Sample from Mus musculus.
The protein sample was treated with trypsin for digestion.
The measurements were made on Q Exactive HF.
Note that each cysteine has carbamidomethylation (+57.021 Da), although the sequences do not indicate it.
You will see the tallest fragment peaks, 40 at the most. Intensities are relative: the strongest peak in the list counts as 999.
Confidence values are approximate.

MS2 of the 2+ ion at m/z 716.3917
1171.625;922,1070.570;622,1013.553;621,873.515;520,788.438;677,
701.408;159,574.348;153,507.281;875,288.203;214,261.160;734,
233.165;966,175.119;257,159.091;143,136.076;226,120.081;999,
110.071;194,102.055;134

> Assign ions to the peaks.
y1 at 175.119; y2 at 288.203; y5 at 701.408; y6 at 788.438; y8 at 1013.553; y8^2 at 507.281; y9 at 1070.570; y10 at 1171.625; b2 at 261.160; a2 at 233.165; immonium F at 120.081; immonium W at 159.091

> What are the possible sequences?
FLTGPQSQWVLR
Posterior probability: 0.99

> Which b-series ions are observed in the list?
b2.

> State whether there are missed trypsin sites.
Missed cleavages: none.